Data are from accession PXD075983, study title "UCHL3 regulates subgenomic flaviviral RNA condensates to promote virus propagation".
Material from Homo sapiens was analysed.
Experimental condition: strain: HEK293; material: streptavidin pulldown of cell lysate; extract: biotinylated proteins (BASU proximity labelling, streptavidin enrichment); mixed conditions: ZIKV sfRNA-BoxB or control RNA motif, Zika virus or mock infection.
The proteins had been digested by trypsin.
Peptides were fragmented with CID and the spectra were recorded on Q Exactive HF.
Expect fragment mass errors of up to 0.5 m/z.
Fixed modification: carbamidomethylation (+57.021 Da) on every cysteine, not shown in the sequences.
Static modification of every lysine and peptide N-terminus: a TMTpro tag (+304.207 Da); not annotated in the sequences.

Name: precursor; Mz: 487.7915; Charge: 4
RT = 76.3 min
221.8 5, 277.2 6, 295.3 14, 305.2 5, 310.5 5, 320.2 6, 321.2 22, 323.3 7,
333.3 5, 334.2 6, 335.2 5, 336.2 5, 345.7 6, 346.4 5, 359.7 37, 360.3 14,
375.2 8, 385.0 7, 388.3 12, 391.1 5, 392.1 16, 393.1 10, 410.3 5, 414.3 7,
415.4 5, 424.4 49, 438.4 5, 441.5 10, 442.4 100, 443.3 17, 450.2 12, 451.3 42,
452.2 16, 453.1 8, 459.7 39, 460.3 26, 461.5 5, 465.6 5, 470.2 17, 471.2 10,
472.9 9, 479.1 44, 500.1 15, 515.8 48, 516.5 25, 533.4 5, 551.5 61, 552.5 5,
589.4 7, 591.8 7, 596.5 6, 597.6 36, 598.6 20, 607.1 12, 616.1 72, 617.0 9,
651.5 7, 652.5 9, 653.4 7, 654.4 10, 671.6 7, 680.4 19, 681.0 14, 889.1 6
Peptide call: HFEEAFKK
Probability: 99%
Modifications: only the fixed ones | Chemical formula: C73[13C]21H145N15[15N]6O22 | Monoisotopic mass: 1947.1400 Da | Error: -1.6 ppm | Explained intensity: 53% | Bonds covered: 7 of 7 | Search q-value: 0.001 | Organism: Homo sapiens
Assignments: y1 = 451.3 | y3++ = 515.8 | y4++ = 551.5 | y5++ = 616.1 | y6++ = 680.4 | b1 = 442.4 | b2 = 589.4 | b2++ = 295.3 | b3++ = 359.7 | b4++ = 424.4 | b5++ = 459.7 | b6++ = 533.4 | b7+++ = 500.1 | y5-H2O++ = 607.1 | a1 = 414.3 | b1 13C = 443.3 | y1 13C = 452.2